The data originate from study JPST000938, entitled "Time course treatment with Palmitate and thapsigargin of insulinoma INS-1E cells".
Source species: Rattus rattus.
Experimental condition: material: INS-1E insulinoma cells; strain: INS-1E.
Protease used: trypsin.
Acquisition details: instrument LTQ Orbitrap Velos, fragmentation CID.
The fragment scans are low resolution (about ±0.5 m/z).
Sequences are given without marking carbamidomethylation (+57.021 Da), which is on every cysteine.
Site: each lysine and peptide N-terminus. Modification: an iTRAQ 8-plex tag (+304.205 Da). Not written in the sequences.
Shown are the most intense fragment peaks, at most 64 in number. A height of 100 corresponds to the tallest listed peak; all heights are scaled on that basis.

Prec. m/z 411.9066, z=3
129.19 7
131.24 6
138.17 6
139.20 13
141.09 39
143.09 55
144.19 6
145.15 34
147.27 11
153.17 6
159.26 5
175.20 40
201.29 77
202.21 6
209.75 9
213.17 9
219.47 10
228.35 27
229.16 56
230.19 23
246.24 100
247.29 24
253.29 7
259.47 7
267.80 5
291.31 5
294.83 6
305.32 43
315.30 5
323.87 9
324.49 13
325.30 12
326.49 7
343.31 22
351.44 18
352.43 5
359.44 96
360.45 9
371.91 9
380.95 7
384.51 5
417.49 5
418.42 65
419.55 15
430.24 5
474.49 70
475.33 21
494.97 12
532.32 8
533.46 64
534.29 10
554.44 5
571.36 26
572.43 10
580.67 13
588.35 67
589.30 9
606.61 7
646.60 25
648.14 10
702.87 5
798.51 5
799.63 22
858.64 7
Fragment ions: {"175.20": "y1 +R", "246.24": "y2 +A", "359.44": "y3 +L", "474.49": "y4 +D", "588.35": "y5 +N", "294.83": "y5(2+)", "351.44": "y6(2+) +L", "418.42": "b1 +L", "533.46": "b2 +D", "646.60": "b3 +L", "380.95": "b4(2+) +N", "494.97": "b6(2+) +DL", "228.35": "y2-H2O", "571.36": "y5-NH3", "798.51": "y7-H2O", "371.91": "b4-H2O(2+)", "360.45": "y3 13C", "419.55": "b1 13C", "475.33": "y4 13C", "534.29": "b2 13C", "572.43": "y5-NH3 13C", "589.30": "y5 13C"}
Call: LDLNDLAR (confidence 99%)
PTMs: only the fixed ones
Elemental formula: C46[13C]7H92N15[15N]O17
Calculated mass: 1232.7032 Da
Share of listed intensity explained: 53%
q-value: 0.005
Protein: Secretagogin (Scgn, Q6R556)
Observed mass: 1232.698 Da
Order taken from the database: none